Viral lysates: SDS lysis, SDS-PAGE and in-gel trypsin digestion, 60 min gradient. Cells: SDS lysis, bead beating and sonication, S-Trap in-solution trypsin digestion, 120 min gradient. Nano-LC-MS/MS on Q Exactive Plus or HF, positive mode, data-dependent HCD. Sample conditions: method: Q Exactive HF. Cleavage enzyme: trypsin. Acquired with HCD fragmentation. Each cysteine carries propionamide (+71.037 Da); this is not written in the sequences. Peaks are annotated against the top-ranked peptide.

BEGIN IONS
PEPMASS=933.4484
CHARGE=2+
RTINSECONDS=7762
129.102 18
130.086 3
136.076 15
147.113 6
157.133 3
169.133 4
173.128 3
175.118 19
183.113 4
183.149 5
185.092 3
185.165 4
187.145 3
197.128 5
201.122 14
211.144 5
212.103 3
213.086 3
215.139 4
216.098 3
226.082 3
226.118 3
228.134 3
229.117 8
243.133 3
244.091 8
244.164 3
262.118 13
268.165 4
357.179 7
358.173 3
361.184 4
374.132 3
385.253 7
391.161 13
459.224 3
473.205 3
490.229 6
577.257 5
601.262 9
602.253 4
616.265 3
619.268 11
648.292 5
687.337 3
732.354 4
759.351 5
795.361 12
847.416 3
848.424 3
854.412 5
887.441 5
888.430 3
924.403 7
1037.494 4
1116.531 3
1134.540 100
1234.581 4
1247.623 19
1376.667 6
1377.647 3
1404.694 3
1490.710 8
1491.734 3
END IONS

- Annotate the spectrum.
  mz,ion
175.118,y1
183.149,internal LP-CO
201.122,a2
211.144,internal LP
215.139,internal EL-CO
216.098,internal NE-CO
226.082,internal NE-H2O
229.117,b2
243.133,internal EL
244.091,internal NE
262.118,internal FN
357.179,internal NEL
358.173,b3-H2O
361.184,y3
391.161,internal FNE
473.205,b4-NH3
490.229,b4
577.257,y5
601.262,b5-H2O
619.268,b5
648.292,y6
732.354,b6
795.361,y7
924.403,y8
1037.494,y9
1116.531,y10-H2O
1134.540,y10
1247.623,y11
1376.667,b12
1490.710,y13

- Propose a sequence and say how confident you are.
  EVFNELPLEFASEADR [99%]

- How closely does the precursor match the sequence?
  The error is -1.1 ppm, given a calculated m/z of 933.4494.